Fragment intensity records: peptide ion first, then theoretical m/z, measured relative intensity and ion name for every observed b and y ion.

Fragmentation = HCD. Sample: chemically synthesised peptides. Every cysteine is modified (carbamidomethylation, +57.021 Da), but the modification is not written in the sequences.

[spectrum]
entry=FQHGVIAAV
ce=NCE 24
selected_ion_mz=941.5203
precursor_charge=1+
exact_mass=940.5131
#Mass,I,Ion
413.193,22,b3
470.215,12,b4
569.283,75,b5
666.393,49,y7
682.367,90,b6
753.404,89,b7
824.441,100,b8

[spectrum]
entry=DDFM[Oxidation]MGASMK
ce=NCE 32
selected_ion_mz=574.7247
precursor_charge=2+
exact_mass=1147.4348
#Mass,I,Ion
147.113,43,y1
231.061,100,b2
278.153,20,y2
365.185,29,y3
378.130,72,b3
386.164,10,y7^2
436.222,10,y4
459.698,19,y8^2
493.244,63,y5
525.165,4,b4
624.284,43,y6
656.205,4,b5
771.320,96,y7
918.388,33,y8
1033.415,13,y9

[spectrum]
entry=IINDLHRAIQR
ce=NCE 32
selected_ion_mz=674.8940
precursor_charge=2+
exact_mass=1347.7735
#Mass,I,Ion
175.119,46,y1
227.175,9,b2
303.178,3,y2
341.218,3,b3
390.733,5,y6^2
416.262,4,y3
447.275,100,y7^2
456.245,10,b4
467.267,3,b8^2
487.299,12,y4
504.789,6,y8^2
523.809,2,b9^2
561.810,8,y9^2
587.838,7,b10^2
618.352,5,y10^2
706.388,3,b6
862.489,5,b7
933.526,3,b8
1046.611,7,b9
1174.669,16,b10

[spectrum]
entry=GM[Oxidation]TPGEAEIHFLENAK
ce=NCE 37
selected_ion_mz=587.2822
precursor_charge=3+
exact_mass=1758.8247
#Mass,I,Ion
147.113,36,y1
205.064,100,b2
218.150,25,y2
306.112,35,b3
332.193,31,y3
429.727,34,y7^2
461.235,29,y4
486.269,13,y8^2
550.790,3,y9^2
574.320,45,y5
586.309,14,y10^2
650.830,8,y11^2
679.341,31,y12^2
721.388,73,y6
727.867,39,y13^2
778.391,4,y14^2
858.447,61,y7
971.531,19,y8
1100.573,11,y9
1171.611,13,y10
1300.653,4,y11
1357.675,10,y12

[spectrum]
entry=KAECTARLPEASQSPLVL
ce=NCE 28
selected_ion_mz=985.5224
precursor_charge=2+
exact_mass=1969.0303
#Mass,I,Ion
132.102,1,y1
200.139,2,b2
231.170,7,y2
329.182,3,b3
344.254,1,y3
441.307,31,y4
489.213,1,b4
528.339,6,y5
578.793,2,b10^2
590.260,1,b5
614.311,2,b11^2
656.398,1,y6
657.827,4,b12^2
661.297,2,b6
721.856,11,b13^2
765.372,48,b14^2
813.899,24,b15^2
817.398,6,b7
870.441,86,b16^2
919.975,100,b17^2
930.483,14,b8
1027.535,1,b9
1040.562,6,y10
1153.646,1,y11
1156.578,7,b10
1227.615,7,b11
1309.747,2,y12
1314.647,3,b12
1442.706,6,b13
1529.738,7,b14

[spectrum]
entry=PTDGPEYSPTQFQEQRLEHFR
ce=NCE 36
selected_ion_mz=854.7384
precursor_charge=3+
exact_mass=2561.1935
#Mass,I,Ion
175.119,42,y1
199.108,30,b2
322.187,11,y2
459.246,39,y3
588.289,17,y4
858.434,91,y13^2
901.950,91,y14^2
983.482,100,y15^2
1048.003,18,y16^2
1096.530,55,y17^2
1125.040,69,y18^2
1182.554,44,y19^2
1233.078,24,y20^2

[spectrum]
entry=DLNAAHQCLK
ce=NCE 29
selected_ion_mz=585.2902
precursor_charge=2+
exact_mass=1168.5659
#Mass,I,Ion
147.113,100,y1
229.118,40,b2
260.197,9,y2
343.161,38,b3
414.198,46,b4
420.228,15,y3
471.235,59,y8^2
485.235,8,b5
527.777,31,y9^2
548.286,30,y4
685.345,80,y5
756.382,72,y6
827.419,59,y7
910.384,28,b8
941.462,53,y8
1023.468,14,b9

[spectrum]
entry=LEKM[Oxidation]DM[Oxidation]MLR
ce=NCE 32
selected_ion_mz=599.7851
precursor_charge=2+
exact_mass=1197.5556
#Mass,I,Ion
175.119,55,y1
243.134,35,b2
288.203,13,y2
371.229,12,b3
419.243,9,y3
478.722,100,y7^2
518.264,13,b4
543.243,45,y8^2
566.279,25,y4
633.291,7,b5
681.306,34,y5
956.436,33,y7